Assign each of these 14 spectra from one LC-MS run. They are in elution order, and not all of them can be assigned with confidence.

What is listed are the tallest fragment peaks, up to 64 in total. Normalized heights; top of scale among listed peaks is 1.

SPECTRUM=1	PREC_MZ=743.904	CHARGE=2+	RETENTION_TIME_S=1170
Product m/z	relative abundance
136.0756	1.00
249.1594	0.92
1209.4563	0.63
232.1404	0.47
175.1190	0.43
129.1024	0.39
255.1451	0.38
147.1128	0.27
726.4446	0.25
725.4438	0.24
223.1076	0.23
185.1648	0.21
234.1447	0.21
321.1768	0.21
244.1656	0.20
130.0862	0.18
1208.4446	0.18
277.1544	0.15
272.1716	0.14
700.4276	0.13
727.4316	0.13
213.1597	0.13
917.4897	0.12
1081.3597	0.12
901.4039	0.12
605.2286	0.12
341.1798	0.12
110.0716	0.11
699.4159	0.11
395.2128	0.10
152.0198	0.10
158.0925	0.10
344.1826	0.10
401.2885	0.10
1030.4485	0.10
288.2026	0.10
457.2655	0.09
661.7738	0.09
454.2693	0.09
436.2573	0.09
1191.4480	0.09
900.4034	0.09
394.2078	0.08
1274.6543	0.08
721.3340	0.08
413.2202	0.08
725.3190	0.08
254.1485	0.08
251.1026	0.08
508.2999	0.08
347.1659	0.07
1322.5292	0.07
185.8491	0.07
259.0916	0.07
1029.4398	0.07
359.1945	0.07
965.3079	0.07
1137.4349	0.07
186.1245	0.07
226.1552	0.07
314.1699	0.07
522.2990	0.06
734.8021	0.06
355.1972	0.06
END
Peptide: LVEEVTDDKTLPK
Match confidence: probable, 90%
Share of listed intensity explained: 16% | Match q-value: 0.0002
Marked peaks:
ion	m/z
y1	147.1128
y2	244.1656
y8	917.4897
y11	1274.6543
b2	213.1597
b8	901.4039
y1-H2O	129.1024
y1-NH3	130.0862
y2-H2O	226.1552
a2	185.1648

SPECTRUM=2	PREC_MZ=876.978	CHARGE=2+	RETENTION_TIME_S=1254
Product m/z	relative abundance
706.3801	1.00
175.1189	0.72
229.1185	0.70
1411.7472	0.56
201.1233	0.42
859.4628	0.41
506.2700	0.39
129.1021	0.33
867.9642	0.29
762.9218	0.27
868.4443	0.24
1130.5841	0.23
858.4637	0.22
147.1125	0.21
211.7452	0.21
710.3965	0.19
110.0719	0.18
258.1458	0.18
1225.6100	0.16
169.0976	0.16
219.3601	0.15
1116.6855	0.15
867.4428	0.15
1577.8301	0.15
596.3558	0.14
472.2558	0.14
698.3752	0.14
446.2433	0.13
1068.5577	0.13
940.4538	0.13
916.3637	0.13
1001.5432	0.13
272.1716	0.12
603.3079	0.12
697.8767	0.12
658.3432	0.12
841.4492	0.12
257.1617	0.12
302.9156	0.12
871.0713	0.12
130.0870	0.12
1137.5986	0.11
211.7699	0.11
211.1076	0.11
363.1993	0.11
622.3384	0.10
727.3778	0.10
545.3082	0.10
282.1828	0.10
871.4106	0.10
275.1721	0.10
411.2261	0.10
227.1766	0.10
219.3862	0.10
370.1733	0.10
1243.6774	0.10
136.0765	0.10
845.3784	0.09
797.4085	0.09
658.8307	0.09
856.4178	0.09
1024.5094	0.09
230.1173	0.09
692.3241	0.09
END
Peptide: EVLPALENNKEQIQK
Match confidence: confident, 99%
Share of listed intensity explained: 45% | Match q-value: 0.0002
Marked peaks:
ion	m/z
y1	147.1125
y2	275.1721
y8	1001.5432
y9	1130.5841
y10	1243.6774
y10²⁺	622.3384
y12	1411.7472
y12²⁺	706.3801
y13²⁺	762.9218
b2	229.1185
y1-H2O	129.1021
y1-NH3	130.0870
y2-H2O	257.1617
y2-NH3	258.1458
y12-NH3²⁺	697.8767
b2-H2O	211.1076
a2	201.1233
parent-H2O²⁺	867.9642
internal LPA	282.1828
internal PALE	411.2261
y12-NH3²⁺+i	698.3752

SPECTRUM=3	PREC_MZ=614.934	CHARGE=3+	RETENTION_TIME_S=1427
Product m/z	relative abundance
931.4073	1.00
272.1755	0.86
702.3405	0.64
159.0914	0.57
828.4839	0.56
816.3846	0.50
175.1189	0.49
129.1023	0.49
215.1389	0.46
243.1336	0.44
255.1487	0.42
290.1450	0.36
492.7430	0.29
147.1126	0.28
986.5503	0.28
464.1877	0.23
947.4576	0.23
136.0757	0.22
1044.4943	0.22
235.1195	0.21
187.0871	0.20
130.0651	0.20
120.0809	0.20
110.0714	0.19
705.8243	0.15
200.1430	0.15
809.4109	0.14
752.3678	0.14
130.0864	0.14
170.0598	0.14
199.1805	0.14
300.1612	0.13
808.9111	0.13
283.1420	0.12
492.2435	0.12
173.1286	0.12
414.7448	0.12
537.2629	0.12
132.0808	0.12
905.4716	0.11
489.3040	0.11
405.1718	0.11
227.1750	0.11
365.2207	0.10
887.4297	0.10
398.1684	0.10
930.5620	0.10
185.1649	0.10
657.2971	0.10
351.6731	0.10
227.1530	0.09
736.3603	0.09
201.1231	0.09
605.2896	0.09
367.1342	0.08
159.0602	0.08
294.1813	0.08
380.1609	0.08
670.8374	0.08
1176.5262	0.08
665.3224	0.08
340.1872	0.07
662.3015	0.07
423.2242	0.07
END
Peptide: MWDPHNDPNAQGDAFK
Match confidence: confident, 98%
Share of listed intensity explained: 21% | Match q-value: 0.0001
Marked peaks:
ion	m/z
y1	147.1126
y2	294.1813
y3	365.2207
y5	537.2629
y6	665.3224
y7	736.3603
y9	947.4576
y11	1176.5262
y12²⁺	657.2971
y13²⁺	705.8243
y1-H2O	129.1023
y1-NH3	130.0864
immonium H	110.0714
immonium F	120.0809
immonium W	159.0914

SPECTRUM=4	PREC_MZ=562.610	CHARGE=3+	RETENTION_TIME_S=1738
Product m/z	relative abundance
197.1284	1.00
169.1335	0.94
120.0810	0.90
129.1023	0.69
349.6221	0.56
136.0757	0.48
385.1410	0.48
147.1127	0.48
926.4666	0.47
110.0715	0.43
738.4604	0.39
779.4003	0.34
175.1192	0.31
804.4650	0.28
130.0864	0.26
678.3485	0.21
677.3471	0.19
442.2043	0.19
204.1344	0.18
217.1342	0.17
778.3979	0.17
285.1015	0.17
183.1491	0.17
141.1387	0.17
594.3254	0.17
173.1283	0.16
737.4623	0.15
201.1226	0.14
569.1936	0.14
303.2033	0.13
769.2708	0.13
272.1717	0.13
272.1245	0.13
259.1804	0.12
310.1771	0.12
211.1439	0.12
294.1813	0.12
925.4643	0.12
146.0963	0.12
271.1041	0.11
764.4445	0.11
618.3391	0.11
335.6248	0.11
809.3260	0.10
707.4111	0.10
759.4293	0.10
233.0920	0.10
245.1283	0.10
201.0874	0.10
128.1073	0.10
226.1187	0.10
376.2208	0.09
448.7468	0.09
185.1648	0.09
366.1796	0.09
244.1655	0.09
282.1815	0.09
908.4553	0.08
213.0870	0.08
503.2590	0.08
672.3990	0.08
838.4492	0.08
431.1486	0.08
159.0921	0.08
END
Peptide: [Acetyl]-M[Oxidation]NYIASSGPLFKDGK
Match confidence: probable, 90%
Share of listed intensity explained: 25% | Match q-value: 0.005
Marked peaks:
ion	m/z
y1	147.1127
y2	204.1344
y5	594.3254
y6	707.4111
y7	804.4650
y1-H2O	129.1023
y1-NH3	130.0864
immonium F	120.0810
immonium Y	136.0757

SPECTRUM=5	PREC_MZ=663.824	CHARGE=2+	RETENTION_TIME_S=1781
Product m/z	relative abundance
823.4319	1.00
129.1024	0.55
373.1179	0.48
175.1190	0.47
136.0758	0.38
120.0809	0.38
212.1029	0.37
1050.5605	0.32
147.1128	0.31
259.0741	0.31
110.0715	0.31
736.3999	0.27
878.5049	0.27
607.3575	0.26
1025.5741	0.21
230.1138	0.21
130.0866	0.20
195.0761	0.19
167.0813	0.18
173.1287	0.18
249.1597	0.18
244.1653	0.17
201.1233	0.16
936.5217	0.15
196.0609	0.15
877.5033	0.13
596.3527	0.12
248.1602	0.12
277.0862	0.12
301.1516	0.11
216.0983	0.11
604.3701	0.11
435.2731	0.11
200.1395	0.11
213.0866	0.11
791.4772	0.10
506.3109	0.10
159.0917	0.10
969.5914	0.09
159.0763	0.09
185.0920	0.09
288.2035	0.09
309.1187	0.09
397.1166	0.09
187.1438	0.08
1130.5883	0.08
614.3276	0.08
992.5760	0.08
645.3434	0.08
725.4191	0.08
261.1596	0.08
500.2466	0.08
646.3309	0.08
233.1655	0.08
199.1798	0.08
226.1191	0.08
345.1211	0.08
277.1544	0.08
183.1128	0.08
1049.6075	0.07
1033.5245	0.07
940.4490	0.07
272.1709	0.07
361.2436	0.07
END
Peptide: EM[Oxidation]NLSETAFIR
Match confidence: confident, 99%
Share of listed intensity explained: 38% | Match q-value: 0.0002
Marked peaks:
ion	m/z
y1	175.1190
y2	288.2035
y3	435.2731
y4	506.3109
y5	607.3575
y6	736.3999
y7	823.4319
y8	936.5217
y9	1050.5605
b2	277.0862
y9-NH3	1033.5245
b2-CH4SO	213.0866
b2-H2O	259.0741
b3-H2O	373.1179
immonium F	120.0809
Probable co-eluting peptide: ASAAFSSVGSVITK/2 at m/z 662.86, with y1 147.1128, b2 159.0763, b3 230.1138, y2 248.1602, b4 301.1516, y3 361.2436, y6 604.3701, y9 877.5033

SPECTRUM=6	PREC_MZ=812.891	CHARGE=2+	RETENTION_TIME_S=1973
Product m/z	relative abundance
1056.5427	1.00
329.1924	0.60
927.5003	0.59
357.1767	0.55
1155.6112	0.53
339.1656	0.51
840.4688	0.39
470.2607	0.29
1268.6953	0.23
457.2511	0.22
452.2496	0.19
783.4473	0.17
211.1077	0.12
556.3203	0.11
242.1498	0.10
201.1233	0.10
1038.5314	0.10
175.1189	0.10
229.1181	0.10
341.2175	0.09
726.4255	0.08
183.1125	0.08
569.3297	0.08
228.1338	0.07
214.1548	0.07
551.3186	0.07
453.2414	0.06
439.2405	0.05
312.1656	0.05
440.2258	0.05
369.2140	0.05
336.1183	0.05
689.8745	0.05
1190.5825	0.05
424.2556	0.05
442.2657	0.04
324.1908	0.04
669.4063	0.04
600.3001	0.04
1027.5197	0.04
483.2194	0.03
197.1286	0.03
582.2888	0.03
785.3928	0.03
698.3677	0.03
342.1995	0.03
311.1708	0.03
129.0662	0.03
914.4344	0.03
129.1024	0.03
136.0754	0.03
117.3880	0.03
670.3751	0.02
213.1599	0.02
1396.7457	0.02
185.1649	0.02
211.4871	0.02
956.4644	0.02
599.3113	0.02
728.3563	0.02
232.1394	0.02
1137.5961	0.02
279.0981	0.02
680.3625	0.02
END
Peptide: DYGVYLEDSGHTLR
Match confidence: probable, 90%
Share of listed intensity explained: 4% | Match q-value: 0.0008
Marked peaks:
ion	m/z
y1	175.1189
y7	785.3928
y8	914.4344
y9	1027.5197
y10	1190.5825
b2	279.0981
b3	336.1183
immonium Y	136.0754

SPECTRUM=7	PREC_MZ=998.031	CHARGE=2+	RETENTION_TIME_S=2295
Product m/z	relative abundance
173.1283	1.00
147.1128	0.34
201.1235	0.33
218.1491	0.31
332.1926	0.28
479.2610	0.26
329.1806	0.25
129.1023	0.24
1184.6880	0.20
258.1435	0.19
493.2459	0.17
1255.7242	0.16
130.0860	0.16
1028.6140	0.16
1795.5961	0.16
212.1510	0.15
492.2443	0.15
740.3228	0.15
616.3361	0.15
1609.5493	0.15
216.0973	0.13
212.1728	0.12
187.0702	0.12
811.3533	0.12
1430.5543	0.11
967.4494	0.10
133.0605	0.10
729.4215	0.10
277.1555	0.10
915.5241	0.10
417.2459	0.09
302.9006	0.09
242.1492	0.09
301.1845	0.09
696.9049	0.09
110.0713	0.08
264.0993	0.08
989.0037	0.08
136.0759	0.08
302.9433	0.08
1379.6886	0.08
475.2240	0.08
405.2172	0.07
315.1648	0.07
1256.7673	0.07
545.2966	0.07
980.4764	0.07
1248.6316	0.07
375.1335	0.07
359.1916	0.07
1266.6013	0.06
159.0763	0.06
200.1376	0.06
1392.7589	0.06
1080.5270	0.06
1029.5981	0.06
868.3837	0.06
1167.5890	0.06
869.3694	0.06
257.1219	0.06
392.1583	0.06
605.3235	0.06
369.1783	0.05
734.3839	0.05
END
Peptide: GTLSDEHAGVISVLAQQAAK
Match confidence: confident, 99%
Share of listed intensity explained: 40% | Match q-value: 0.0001
Marked peaks:
ion	m/z
y1	147.1128
y2	218.1491
y4	417.2459
y5	545.2966
y6	616.3361
y7	729.4215
y9	915.5241
y10	1028.6140
y12	1184.6880
y13	1255.7242
y14²⁺	696.9049
b2	159.0763
b4	359.1916
b7	740.3228
b8	811.3533
b9	868.3837
b10	967.4494
b11	1080.5270
y1-H2O	129.1023
y1-NH3	130.0860
y2-H2O	200.1376
y2-NH3	201.1235
b10-H2O²⁺	475.2240
b13-H2O	1248.6316
immonium H	110.0713

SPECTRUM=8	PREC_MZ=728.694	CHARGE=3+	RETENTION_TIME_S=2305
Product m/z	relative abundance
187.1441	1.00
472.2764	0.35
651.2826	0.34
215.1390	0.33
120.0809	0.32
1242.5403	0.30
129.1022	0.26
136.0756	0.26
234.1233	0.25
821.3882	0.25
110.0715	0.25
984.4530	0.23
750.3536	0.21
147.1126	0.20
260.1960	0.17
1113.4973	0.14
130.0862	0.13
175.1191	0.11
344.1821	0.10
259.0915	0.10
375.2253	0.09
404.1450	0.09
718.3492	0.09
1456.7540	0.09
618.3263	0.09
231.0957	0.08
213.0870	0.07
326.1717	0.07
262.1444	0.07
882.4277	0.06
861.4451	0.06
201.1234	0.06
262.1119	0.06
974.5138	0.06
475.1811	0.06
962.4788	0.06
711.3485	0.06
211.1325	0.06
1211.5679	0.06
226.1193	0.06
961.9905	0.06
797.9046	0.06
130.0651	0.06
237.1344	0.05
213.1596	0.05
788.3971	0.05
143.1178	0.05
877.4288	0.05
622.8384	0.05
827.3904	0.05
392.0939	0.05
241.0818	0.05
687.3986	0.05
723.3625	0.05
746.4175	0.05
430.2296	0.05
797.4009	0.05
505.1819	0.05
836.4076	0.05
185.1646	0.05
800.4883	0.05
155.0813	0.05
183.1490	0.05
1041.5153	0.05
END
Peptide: NFTEVHPDYGSHIQALLDK
Match confidence: probable, 90%
Share of listed intensity explained: 30% | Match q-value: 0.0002
Marked peaks:
ion	m/z
y1	147.1126
y2	262.1444
y3	375.2253
y6	687.3986
y7	800.4883
y11²⁺	622.8384
y13	1456.7540
y14²⁺	797.4009
b17²⁺	961.9905
y1-H2O	129.1022
y1-NH3	130.0862
y14-H2O²⁺	788.3971
b4-NH3	475.1811
a2	234.1233
immonium H	110.0715
immonium F	120.0809
immonium Y	136.0756
y14²⁺+i	797.9046

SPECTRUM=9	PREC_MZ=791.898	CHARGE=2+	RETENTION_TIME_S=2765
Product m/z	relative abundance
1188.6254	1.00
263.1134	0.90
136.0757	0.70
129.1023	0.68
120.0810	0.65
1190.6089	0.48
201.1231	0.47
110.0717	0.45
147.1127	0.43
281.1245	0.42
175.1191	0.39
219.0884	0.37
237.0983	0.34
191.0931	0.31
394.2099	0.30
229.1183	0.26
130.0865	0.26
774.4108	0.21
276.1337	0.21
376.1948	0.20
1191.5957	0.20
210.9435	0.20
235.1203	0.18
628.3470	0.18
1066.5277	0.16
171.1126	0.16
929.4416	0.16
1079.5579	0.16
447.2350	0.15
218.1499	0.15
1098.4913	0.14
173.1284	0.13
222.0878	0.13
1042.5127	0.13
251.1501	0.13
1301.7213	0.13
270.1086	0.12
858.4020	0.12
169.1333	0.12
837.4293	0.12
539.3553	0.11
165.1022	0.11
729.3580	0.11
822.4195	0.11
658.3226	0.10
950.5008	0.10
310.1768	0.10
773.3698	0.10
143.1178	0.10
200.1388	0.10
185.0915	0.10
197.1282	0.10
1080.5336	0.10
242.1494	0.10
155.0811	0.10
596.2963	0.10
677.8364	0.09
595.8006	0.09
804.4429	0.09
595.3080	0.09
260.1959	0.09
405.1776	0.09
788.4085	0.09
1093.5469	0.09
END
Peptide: DIFQEIFDKHYK
Match confidence: confident, 99%
Share of listed intensity explained: 35% | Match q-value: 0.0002
Marked peaks:
ion	m/z
y1	147.1127
y2	310.1768
y3	447.2350
y6	837.4293
y7	950.5008
y8	1079.5579
y10²⁺	677.8364
b2	229.1183
y1-H2O	129.1023
y1-NH3	130.0865
y9-H2O²⁺	595.3080
y9-NH3²⁺	595.8006
b6-NH3	729.3580
a2	201.1231
internal FQE	405.1776
immonium H	110.0717
immonium F	120.0810
immonium Y	136.0757

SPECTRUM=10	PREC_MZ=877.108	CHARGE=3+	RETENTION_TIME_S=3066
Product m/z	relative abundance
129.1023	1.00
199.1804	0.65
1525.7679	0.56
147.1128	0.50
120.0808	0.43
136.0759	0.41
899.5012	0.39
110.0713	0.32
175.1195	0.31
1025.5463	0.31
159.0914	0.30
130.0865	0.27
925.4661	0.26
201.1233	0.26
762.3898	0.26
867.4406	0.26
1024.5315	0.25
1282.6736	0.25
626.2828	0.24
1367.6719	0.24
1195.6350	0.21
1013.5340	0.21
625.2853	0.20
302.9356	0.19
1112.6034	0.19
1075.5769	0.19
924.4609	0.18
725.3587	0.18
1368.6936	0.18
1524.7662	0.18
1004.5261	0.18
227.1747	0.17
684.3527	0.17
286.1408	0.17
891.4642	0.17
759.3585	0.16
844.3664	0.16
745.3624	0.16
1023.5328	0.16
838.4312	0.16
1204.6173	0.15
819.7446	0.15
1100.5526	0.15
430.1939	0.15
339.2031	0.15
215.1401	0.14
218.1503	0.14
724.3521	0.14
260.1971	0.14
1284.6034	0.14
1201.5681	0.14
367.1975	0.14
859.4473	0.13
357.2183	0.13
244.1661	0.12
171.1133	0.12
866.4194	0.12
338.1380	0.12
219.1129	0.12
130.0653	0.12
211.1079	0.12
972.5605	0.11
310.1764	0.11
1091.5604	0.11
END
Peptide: DDKASYVAWGHSTVVNPWGEVLAK
Match confidence: probable, 90%
Share of listed intensity explained: 33% | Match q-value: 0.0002
Marked peaks:
ion	m/z
y1	147.1128
y2	218.1503
y8	899.5012
y9	1013.5340
y10	1112.6034
y20²⁺	1100.5526
b4	430.1939
b14²⁺	759.3585
y1-H2O	129.1023
y1-NH3	130.0865
y2-NH3	201.1233
y20-H2O²⁺	1091.5604
internal GEV	286.1408
immonium H	110.0713
immonium Y	136.0759
immonium W	159.0914

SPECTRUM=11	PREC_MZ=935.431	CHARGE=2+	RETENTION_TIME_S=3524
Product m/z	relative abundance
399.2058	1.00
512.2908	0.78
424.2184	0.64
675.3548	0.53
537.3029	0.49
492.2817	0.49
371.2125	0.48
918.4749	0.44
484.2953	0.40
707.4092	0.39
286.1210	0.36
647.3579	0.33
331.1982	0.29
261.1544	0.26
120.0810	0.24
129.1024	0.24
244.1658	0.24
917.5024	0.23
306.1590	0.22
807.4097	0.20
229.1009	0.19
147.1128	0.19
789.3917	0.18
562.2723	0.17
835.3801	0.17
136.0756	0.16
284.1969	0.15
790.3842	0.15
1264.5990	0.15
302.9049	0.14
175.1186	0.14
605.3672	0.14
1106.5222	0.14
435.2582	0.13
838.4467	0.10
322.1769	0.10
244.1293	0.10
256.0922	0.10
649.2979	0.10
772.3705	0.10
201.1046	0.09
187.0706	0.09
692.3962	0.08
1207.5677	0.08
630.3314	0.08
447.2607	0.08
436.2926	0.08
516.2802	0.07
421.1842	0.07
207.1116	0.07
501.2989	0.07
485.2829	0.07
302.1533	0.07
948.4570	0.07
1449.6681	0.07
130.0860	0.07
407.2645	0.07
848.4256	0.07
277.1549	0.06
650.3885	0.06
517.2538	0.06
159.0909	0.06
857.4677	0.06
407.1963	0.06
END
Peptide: DASFGQGTGTIWLDDMR
Match confidence: probable, 90%
Share of listed intensity explained: 13% | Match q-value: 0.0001
Marked peaks:
ion	m/z
y1	175.1186
y2	306.1590
y3	421.1842
y5	649.2979
y6	835.3801
y7	948.4570
y9	1106.5222
y10	1207.5677
y11	1264.5990
b2	187.0706
b14	1449.6681
b3-H2O	256.0922
immonium F	120.0810
immonium W	159.0909

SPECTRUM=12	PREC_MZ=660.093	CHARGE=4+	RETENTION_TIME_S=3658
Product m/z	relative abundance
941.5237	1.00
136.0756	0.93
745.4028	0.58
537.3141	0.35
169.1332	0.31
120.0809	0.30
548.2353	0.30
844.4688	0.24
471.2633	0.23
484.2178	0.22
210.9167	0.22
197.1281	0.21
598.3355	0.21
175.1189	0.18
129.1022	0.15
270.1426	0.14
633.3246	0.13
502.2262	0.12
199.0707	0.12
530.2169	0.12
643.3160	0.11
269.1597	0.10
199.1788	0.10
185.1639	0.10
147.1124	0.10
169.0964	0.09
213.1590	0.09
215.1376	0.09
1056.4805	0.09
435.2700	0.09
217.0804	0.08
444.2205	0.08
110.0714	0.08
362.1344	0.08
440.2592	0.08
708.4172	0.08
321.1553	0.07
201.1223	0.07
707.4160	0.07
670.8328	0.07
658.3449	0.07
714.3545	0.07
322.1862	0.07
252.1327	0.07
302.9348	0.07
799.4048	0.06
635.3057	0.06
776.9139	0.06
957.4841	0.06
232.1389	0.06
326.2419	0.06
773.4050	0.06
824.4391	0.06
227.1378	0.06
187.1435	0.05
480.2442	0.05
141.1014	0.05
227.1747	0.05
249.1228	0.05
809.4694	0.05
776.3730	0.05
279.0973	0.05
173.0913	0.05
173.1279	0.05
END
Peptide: LVVLDEELEGISPDELKDELPER
Match confidence: possible, 60%
Marked peaks:
ion	m/z
y1	175.1189
y11²⁺	670.8328
y12²⁺	714.3545
y14²⁺	799.4048
b2	213.1590
a2	185.1639

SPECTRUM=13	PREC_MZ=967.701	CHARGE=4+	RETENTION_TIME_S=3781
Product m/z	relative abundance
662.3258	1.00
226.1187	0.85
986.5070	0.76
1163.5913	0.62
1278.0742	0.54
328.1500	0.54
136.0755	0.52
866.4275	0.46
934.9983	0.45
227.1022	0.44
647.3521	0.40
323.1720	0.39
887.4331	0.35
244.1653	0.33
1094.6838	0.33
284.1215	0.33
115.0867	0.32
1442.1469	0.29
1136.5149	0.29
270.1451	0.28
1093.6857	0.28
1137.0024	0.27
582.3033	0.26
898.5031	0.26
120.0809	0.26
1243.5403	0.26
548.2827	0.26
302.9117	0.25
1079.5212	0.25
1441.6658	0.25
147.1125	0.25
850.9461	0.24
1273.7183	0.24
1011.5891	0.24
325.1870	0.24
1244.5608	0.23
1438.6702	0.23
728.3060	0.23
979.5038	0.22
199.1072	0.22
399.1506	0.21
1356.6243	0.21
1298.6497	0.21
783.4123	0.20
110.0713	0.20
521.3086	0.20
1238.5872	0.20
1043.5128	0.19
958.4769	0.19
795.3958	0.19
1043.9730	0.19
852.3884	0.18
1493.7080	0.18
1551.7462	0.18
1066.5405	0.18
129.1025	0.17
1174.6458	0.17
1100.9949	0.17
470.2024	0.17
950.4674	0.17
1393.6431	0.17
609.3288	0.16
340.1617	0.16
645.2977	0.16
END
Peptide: NPQPPQPQVPETPWADEGGSVYHLTDEDFDQFVK
Match confidence: probable, 90%
Share of listed intensity explained: 45% | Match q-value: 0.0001
Marked peaks:
ion	m/z
y1	147.1125
y4	521.3086
y6	783.4123
y10	1243.5403
y11	1356.6243
y12	1493.7080
y19²⁺	1100.9949
y20²⁺	1136.5149
y22²⁺	1278.0742
y22³⁺	852.3884
y25²⁺	1441.6658
b3	340.1617
b6	662.3258
b8	887.4331
b9	986.5070
y1-H2O	129.1025
b6-NH3	645.2977
b10-NH3	1066.5405
internal PQP	323.1720
internal PQV	325.1870
internal PET	328.1500
internal PWAD	470.2024
internal PQPPQ	548.2827
internal PPQPQV	647.3521
immonium H	110.0713
immonium F	120.0809
immonium Y	136.0755

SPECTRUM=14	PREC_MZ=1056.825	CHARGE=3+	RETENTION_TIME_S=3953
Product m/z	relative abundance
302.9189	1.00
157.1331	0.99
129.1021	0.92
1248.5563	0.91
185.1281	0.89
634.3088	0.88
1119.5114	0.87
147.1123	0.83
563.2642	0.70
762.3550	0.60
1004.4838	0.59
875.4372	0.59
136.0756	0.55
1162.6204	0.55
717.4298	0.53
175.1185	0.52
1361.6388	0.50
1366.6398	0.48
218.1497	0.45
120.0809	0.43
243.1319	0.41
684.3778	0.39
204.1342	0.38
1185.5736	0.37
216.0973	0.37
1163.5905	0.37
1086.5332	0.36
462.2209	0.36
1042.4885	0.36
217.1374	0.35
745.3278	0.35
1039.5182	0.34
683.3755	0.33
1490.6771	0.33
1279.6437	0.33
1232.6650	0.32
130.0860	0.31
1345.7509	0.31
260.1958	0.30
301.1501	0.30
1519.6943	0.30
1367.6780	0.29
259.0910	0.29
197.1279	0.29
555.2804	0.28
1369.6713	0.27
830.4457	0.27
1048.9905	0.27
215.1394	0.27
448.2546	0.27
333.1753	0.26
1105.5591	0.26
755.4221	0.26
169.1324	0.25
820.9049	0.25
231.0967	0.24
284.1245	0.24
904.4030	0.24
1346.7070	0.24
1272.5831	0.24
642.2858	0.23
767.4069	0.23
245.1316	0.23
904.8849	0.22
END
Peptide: ALETQM[Oxidation]EEMKTQLEELEDELQATEDAK
Match confidence: likely, 70%
Also possible: ALETQMEEM[Oxidation]KTQLEELEDELQATEDAK [unlikely, 30%]
The peaks do not settle the modification site.
Marked peaks (first sequence):
ion	m/z
y1	147.1123
y2	218.1497
y3	333.1753
y4	462.2209
y5	563.2642
y7	762.3550
y8	875.4372
y9	1004.4838
y10	1119.5114
y11	1248.5563
y12	1361.6388
y13	1490.6771
b2	185.1281
b15²⁺	904.4030
y1-H2O	129.1021
y1-NH3	130.0860
y7-NH3	745.3278
a2	157.1331
internal QAT	301.1501

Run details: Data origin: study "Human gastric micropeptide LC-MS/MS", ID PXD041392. The sample comes from Homo sapiens. Conditions of this sample: extract: 3-10 kDa ultrafiltration fraction. Protease for the digest: trypsin. The peptide ions were fragmented by HCD; the mass spectrometer was Orbitrap Fusion Lumos.